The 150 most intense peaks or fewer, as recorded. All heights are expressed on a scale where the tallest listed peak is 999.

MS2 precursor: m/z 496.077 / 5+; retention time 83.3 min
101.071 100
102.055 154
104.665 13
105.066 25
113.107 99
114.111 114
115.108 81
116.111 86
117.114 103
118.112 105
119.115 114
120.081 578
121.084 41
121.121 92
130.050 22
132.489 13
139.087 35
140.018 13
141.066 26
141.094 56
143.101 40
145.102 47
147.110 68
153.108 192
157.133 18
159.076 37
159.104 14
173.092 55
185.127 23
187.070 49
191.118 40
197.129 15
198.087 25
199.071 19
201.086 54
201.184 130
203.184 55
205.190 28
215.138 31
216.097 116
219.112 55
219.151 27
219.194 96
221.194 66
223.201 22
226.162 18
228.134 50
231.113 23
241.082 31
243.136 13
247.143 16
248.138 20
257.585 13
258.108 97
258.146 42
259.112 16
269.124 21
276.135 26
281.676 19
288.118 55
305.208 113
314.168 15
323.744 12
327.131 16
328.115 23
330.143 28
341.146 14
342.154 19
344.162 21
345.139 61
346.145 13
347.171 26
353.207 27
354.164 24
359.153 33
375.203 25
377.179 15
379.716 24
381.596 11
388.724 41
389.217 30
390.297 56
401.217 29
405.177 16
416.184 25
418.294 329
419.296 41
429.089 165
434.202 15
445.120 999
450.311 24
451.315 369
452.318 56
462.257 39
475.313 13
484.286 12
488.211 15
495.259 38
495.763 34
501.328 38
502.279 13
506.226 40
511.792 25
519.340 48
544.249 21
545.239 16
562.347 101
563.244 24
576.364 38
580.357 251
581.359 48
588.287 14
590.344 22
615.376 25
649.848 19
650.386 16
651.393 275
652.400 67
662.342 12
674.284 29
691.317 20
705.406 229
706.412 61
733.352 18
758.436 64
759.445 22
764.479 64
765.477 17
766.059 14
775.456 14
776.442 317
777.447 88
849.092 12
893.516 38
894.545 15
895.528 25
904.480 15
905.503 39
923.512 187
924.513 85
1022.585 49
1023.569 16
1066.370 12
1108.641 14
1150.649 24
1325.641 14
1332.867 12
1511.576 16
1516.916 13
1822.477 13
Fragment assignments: 451.315 -> y1+ +K[iTRAQ8plex], 226.162 -> y1++, 580.357 -> y2+ +E, 651.393 -> y3+ +A, 764.479 -> y4+ +L, 893.516 -> y5+ +E, 418.294 -> b1+ +[iTRAQ8plex]-I, 519.340 -> b2+ +T, 576.364 -> b3+ +G, 705.406 -> b4+ +E, 776.442 -> b5+ +A, 923.512 -> b6+ +F, 1022.585 -> b7+ +V, 1150.649 -> b8+ +Q, 562.347 -> y2-H2O+, 281.676 -> y2-H2O++, 502.279 -> y6-H2O++, 501.328 -> b2-H2O+, 758.436 -> b5-H2O+, 905.503 -> b6-H2O+, 390.297 -> a1+, 258.108 -> int(GEA), 288.118 -> int(TGE), 314.168 -> int(ELA), 327.131 -> int(SQE-H2O), 345.139 -> int(SQE), 347.171 -> int(QFA), 359.153 -> int(TGEA), 375.203 -> int(FVQ), 405.177 -> int(GEAF), 434.202 -> int(QFAS), 101.071 -> imm(Q), 102.055 -> imm(E), 305.208 -> cleaved tag, 113.107 -> reporter, 114.111 -> reporter, 115.108 -> reporter, 116.111 -> reporter, 117.114 -> reporter, 118.112 -> reporter, 119.115 -> reporter, 121.121 -> reporter, 259.112 -> int(GEA) M+1, 346.145 -> int(SQE) M+1, 419.296 -> b1+ M+1, 452.318 -> y1+ M+1, 581.359 -> y2+ M+1, 652.400 -> y3+ M+1, 706.412 -> b4+ M+1, 759.445 -> b5-H2O+ M+1, 765.477 -> y4+ M+1, 777.447 -> b5+ M+1, 924.513 -> b6+ M+1
Match: [iTRAQ8plex]-ITGEAFVQFASQELAEK[iTRAQ8plex]
Probability: 99%
Chemical formula: C98[13C]14H178N26[15N]2O34; Theoretical neutral mass: 2475.3471 Da; Neutral mass: 2475.349 Da; Order not shown by the fragments: F9-Q12

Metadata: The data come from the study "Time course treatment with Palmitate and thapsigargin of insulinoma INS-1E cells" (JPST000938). Species: Rattus rattus. Recorded for this sample: material: INS-1E insulinoma cells; strain: INS-1E. The enzyme used for digestion was trypsin. Instrument used: LTQ Orbitrap Velos. Fragmentation used: HCD.